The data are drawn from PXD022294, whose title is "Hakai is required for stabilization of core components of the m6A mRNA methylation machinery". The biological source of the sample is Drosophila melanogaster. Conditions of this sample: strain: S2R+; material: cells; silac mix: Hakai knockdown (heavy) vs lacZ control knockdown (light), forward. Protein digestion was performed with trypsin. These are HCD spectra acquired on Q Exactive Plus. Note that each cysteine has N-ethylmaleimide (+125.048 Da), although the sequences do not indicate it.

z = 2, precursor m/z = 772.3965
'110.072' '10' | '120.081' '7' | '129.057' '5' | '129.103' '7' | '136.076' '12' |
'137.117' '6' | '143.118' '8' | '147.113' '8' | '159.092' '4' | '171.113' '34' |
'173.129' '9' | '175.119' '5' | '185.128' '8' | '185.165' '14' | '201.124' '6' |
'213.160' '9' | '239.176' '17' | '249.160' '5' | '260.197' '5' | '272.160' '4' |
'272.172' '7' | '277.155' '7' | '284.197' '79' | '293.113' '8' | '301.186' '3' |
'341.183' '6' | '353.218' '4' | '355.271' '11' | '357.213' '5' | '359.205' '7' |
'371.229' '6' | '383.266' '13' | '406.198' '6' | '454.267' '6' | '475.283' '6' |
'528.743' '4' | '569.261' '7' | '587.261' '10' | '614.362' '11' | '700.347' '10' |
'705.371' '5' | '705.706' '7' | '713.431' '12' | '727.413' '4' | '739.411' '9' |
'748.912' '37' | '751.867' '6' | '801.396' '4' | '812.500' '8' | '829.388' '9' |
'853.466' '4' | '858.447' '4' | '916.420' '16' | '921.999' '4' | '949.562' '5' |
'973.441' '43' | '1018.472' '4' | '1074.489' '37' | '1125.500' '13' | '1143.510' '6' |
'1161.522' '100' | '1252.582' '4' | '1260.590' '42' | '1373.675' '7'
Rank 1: VAIVSTGSELCSPR
Posterior probability: 0.99
PTMs: only the fixed ones
Formula: C65H110N18O23S
Calculated mass: 1542.7712 Da
Precursor mass error: +4.7 ppm
Intensity explained: 61%
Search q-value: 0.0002
Residues whose order the peaks leave open: V1-A2
Peak annotations:
'110.072' '10' [none] | '120.081' '7' [none] | '129.057' '5' [none] | '129.103' '7' [none] | '136.076' '12' [none] |
'137.117' '6' [none] | '143.118' '8' [a2] | '147.113' '8' [none] | '159.092' '4' [none] | '171.113' '34' [b2] |
'173.129' '9' [none] | '175.119' '5' [y1] | '185.128' '8' [internal-AI] | '185.165' '14' [internal-IV-CO] | '201.124' '6' [none] |
'213.160' '9' [internal-IV] | '239.176' '17' [none] | '249.160' '5' [none] | '260.197' '5' [none] | '272.160' '4' [none] |
'272.172' '7' [y2] | '277.155' '7' [none] | '284.197' '79' [b3] | '293.113' '8' [none] | '301.186' '3' [none] |
'341.183' '6' [none] | '353.218' '4' [none] | '355.271' '11' [a4] | '357.213' '5' [none] | '359.205' '7' [y3] |
'371.229' '6' [internal-AIVS] | '383.266' '13' [b4] | '406.198' '6' [none] | '454.267' '6' [none] | '475.283' '6' [none] |
'528.743' '4' [y9-H2O 2+] | '569.261' '7' [none] | '587.261' '10' [y4] | '614.362' '11' [none] | '700.347' '10' [y5] |
'705.371' '5' [none] | '705.706' '7' [none] | '713.431' '12' [none] | '727.413' '4' [none] | '739.411' '9' [none] |
'748.912' '37' [none] | '751.867' '6' [none] | '801.396' '4' [none] | '812.500' '8' [none] | '829.388' '9' [y6] |
'853.466' '4' [none] | '858.447' '4' [none] | '916.420' '16' [y7] | '921.999' '4' [none] | '949.562' '5' [none] |
'973.441' '43' [y8] | '1018.472' '4' [none] | '1074.489' '37' [y9] | '1125.500' '13' [none] | '1143.510' '6' [y10-H2O] |
'1161.522' '100' [y10] | '1252.582' '4' [none] | '1260.590' '42' [y11] | '1373.675' '7' [y12]